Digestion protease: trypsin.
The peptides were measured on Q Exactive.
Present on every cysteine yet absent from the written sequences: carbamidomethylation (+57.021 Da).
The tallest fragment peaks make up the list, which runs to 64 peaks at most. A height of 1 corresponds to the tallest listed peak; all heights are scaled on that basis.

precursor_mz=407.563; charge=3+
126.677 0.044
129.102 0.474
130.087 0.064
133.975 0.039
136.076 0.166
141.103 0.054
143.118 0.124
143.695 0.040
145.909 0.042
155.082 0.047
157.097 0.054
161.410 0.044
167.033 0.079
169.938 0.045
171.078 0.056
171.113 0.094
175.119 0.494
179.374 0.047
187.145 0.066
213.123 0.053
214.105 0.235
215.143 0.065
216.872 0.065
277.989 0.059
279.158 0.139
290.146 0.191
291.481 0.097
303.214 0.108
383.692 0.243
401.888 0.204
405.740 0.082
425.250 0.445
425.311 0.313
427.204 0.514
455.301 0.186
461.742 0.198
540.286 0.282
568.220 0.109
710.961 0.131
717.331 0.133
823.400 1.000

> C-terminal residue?
Arginine (R)

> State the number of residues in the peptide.
Number of residues: 11.

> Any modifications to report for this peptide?
Negative.

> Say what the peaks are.
175.12: y_1, 290.15: y_2, 427.20: y_3, 214.11: y_3++, 540.29: y_4, 383.69: y_6++, 823.40: y_7, 461.74: y_8++, 455.30: b_5, 141.10: b_3-H2O++, 401.89: prec-NH3+++, 129.10: internal VG-CO, 143.12: internal GL-CO, 155.08: internal GP, 157.10: internal VG, 171.11: internal GL

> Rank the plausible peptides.
KGLVGPELHDR - near certain, 99%

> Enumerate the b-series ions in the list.
b5.